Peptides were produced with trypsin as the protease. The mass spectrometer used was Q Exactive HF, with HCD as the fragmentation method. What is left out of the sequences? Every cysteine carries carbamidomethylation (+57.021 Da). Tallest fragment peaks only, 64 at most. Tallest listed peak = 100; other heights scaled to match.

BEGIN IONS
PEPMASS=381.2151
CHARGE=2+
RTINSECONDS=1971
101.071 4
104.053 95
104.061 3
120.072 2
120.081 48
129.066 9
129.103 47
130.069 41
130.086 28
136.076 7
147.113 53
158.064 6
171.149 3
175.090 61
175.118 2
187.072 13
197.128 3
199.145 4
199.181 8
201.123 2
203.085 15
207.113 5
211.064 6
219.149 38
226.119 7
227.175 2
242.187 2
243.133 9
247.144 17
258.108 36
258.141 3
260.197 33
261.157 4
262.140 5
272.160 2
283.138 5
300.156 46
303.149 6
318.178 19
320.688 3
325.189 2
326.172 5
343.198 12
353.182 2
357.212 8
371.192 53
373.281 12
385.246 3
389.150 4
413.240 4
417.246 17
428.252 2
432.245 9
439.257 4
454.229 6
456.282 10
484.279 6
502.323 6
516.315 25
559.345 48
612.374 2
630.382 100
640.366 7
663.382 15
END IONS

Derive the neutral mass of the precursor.
760.416 Da, calculated as (m/z − 1.00728) × 2.

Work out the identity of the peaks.
y1 (147.113), y2 (260.197), y3 (373.281), y4 (502.323), y5 (559.345), y6 (630.382), b2 (203.085), b4 (389.150), y1-H2O (129.103), y1-NH3 (130.086), y2-H2O (242.187), y6-H2O (612.374), a2 (175.090), int AG-CO (101.071), int AG (129.066), int GE (187.072), int LI-CO (199.181), int LI (227.175), int EL (243.133), int AGE (258.108), int GEL (300.156), int AGEL (371.192), int GELI (413.240), immonium M (104.053)

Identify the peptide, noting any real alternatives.
* MAGELIK (0.99)
Likely interfering peptide: VFVVGNK, charge 2, m/z 381.73; its peaks: b2 (247.144), y2 (261.157), y3 (318.178), y4 (417.246), y5 (516.315), y6 (663.382)